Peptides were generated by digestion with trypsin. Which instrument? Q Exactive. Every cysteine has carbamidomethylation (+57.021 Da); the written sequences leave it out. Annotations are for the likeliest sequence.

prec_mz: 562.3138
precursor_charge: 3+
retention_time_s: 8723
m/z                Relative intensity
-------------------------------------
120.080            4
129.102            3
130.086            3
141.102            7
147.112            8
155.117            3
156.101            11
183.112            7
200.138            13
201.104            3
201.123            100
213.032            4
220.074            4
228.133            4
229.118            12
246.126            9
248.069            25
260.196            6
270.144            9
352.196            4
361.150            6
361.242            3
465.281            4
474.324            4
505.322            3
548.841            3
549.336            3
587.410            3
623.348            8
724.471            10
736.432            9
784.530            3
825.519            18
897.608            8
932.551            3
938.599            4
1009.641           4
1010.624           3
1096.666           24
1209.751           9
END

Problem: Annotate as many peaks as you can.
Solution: 147.112: y1 +K; 260.196: y2 +L; 361.242: y3 +T; 474.324: y4 +L; 587.410: y5 +L; 724.471: y6 +H; 825.519: y7 +T; 938.599: y8 +L; 1009.641: y9 +A; 505.322: y9^2; 1096.666: y10 +S; 548.841: y10^2; 1209.751: y11 +L; 229.118: b2 +DI; 129.102: y1-H2O; 130.086: y1-NH3; 201.123: a2; 220.074: internal-SC-CO; 248.069: internal-SC; 352.196: internal-LTH; 361.150: internal-ISC; 465.281: internal-LTHL

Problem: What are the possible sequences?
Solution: DISCLSALTHLLTLK (very strong)

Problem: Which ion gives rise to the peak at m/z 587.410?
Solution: Identity of m/z 587.410: y5 - the last 5 residues (LLTLK), charge 1+.

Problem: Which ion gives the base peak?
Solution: Assignment for m/z 201.123: a2, i.e. the first 2 residues (DI), charge 1+, minus CO.